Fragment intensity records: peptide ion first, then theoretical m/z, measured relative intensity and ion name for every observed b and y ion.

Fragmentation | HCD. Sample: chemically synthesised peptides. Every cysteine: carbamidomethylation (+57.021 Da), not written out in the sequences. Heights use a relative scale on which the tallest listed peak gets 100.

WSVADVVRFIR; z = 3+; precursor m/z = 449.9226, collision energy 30
175.1190 10 y1
274.1186 1 b2
395.2583 28 y6++
452.7718 6 y7++
488.2903 38 y8++
537.8246 49 y9++
581.3406 100 y10++

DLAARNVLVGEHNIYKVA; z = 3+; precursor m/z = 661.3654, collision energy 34
189.1234 24 y2
229.1183 9 b2
300.1554 4 b3
317.2183 6 y3
370.7061 7 b7++
422.7374 4 y7++
427.2481 3 b8++
480.2816 3 y4
527.2936 3 b5
565.3036 1 y10++
638.3439 32 b12++
641.3365 11 b6
695.3653 100 b13++
707.4086 2 y6
740.4050 26 b7
751.9073 56 b14++
833.4390 28 b15++
853.4890 22 b8
877.4890 3 y16++
897.4865 11 b16++
952.5574 15 b9
1009.5789 6 b10
1030.5316 4 y9
1129.6000 2 y10
1138.6215 20 b11

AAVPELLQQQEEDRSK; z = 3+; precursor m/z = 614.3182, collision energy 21
143.0815 6 b2
147.1128 1 y1
195.6266 1 y3++
234.1448 1 y2
242.1499 12 b3
339.2027 1 b4
390.2459 1 y3
446.2120 1 y7++
468.2453 1 b5
505.2729 1 y4
510.2412 1 y8++
574.2706 1 y9++
581.3293 1 b6
630.8126 1 y10++
634.3155 1 y5
687.3546 2 y11++
694.4134 1 b7
751.8759 2 y12++
763.3581 1 y6
800.4023 100 y13++
849.9365 5 y14++
885.4550 1 y15++
1019.4752 1 y8
1147.5338 1 y9

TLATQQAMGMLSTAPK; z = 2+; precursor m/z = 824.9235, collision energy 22
147.1128 4 y1
215.1390 26 b2
244.1656 61 y2
286.1761 25 b3
315.2027 34 y3
387.2238 20 b4
416.2504 15 y4
503.2824 40 y5
515.2824 22 b5
616.3665 24 y6
631.8152 13 y12++
643.3409 29 b6
682.3391 47 y13++
714.3781 33 b7
717.8576 69 y14++
747.4069 15 y7
774.3997 2 y15++
804.4284 100 y8
845.4186 21 b8
902.4400 9 b9
935.4689 80 y9
1006.5060 84 y10
1033.4805 12 b10
1134.5646 72 y11
1146.5646 19 b11
1233.5966 2 b12
1262.6232 35 y12
1363.6708 19 y13
1405.6814 7 b14
1434.7080 17 y14

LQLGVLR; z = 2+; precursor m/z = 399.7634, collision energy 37
175.1190 50 y1
242.1499 26 b2
279.1921 1 y5++
288.2030 17 y2
355.2340 1 b3
387.2714 5 y3
412.2554 1 b4
444.2929 65 y4
557.3770 100 y5
685.4355 17 y6

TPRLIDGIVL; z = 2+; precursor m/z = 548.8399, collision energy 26
132.1019 10 y1
231.1703 26 y2
377.2163 3 b7++
433.7584 11 b8++
483.2926 6 b9++
581.3770 2 b5
696.4039 4 b6
753.4254 21 b7
866.5094 100 b8
965.5778 17 b9

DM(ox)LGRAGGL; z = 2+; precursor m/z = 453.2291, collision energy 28
132.1019 7 y1
189.1234 5 y2
246.1448 2 y3
263.0696 37 b2
317.1819 1 y4
322.1979 1 y7++
376.1537 1 b3
387.6818 1 b8++
395.7156 9 y8++
473.2831 3 y5
530.3045 72 y6
589.2762 2 b5
643.3886 100 y7
660.3134 2 b6
717.3348 3 b7
774.3563 5 b8
790.4240 8 y8

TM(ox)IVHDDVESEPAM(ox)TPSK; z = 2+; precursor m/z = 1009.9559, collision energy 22
249.0903 21 b2
331.1976 53 y3
362.1744 34 b3
432.2453 25 y4
461.2428 31 b4
747.3705 100 y7
779.8381 31 y14++
828.3557 21 b7
829.3723 38 y15++
1272.5413 61 b11
1421.6101 44 y13
1558.6689 58 y14
1688.7142 24 b15

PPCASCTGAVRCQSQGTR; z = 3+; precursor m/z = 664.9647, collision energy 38
175.1190 15 y1
195.1128 5 b2
276.1666 1 y2
333.1881 4 y3
355.1435 5 b3
461.2467 2 y4
496.7382 1 y8++
513.2126 1 b5
546.2723 2 y9++
548.2787 6 y5
581.7909 2 y10++
610.3016 9 y11++
660.8255 13 y12++
676.3373 5 y6
740.8408 13 y13++
766.8238 1 b14++
784.3568 45 y14++
819.8754 81 y15++
836.3679 10 y7
859.3638 1 b16++
899.8907 100 y16++
902.3495 3 b9
948.4171 72 y17++

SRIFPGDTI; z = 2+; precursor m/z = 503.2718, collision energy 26
132.1019 53 y1
233.1496 36 y2
244.1404 3 b2
301.1765 3 b5++
329.6872 3 b6++
357.2245 6 b3
387.2007 11 b7++
437.7245 38 b8++
502.2508 40 y5
504.2929 93 b4
601.3456 3 b5
649.3192 2 y6
658.3671 19 b6
773.3940 100 b7
874.4418 91 b8

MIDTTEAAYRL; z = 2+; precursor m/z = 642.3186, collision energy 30
132.1019 3 y1
245.1318 24 b2
360.1588 17 b3
451.2664 8 y3
461.2065 6 b4
522.3035 11 y4
576.7984 13 y10++
593.3406 28 y5
722.3832 27 y6
823.4308 29 y7
924.4785 32 y8
1039.5055 100 y9
1152.5895 11 y10

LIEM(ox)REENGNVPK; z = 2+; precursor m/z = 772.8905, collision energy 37
147.1128 19 y1
227.1754 6 b2
244.1656 100 y2
343.2340 3 y3
544.7557 3 b9++
601.7772 2 b10++
1088.5040 2 b9
1202.5470 16 b10
1301.6155 6 b11